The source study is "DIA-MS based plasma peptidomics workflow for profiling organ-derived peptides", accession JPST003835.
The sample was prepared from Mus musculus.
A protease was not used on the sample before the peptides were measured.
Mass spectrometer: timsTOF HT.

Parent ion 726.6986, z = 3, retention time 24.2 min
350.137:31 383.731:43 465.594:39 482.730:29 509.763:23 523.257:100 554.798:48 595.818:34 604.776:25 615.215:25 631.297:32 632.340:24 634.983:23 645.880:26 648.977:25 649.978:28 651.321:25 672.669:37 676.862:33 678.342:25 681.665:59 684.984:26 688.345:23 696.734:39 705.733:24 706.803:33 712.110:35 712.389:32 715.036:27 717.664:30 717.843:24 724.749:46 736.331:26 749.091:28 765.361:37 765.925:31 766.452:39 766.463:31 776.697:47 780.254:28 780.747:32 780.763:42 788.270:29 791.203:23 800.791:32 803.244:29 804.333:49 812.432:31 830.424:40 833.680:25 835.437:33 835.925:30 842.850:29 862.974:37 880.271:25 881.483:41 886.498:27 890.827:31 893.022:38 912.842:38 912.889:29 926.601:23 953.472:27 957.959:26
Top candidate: FQDKLGDASTYADGVHNKLV
Assignment confidence: low
Interpreted peaks: 383.731: y7²⁺; 881.483: y8; 830.424: y16²⁺; 766.452: y7; 765.361: y15-NH3²⁺; 604.776: b11-H2O²⁺; 632.340: b5